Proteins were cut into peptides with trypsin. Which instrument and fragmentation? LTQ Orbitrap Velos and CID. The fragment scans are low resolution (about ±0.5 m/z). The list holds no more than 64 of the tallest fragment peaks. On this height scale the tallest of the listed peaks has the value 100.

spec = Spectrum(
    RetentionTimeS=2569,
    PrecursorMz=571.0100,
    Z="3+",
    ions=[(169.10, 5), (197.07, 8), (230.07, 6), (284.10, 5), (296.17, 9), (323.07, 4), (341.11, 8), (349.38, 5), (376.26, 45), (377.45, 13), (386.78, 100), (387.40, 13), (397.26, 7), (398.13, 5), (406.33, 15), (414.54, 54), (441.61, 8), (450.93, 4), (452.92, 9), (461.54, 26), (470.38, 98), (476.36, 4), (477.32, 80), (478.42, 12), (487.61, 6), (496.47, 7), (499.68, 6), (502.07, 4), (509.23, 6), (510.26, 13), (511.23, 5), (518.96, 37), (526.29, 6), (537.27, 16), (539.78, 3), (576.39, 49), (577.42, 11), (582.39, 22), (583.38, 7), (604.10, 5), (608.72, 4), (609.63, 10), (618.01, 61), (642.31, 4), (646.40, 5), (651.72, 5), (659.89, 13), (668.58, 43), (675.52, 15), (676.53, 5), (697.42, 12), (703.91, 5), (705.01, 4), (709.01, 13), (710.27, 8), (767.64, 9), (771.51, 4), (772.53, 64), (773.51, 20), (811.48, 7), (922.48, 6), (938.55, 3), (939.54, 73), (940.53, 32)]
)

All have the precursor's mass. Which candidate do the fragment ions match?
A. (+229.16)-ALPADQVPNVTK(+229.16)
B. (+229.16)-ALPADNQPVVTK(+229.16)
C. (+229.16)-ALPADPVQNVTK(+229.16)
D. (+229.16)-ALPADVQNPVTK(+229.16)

B, namely (+229.16)-ALPADNQPVVTK(+229.16).

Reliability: secure
Annotation:
376.26: y1
377.45: y1 isotope
386.78: y5++
406.33: b6++
450.93: y6++
461.54: b7-H2O++
470.38: b7++
477.32: y2
478.42: y2 isotope
510.26: b8-H2O++ or b8-NH3++
518.96: b8++
576.39: y3
577.42: y3 isotope
582.39: b4
583.38: b4 isotope
618.01: b10++
668.58: b11++
675.52: y4
676.53: y4 isotope
697.42: b5
772.53: y5
773.51: y5 isotope
811.48: b6
922.48: b7-NH3
939.54: b7
940.53: b7 isotope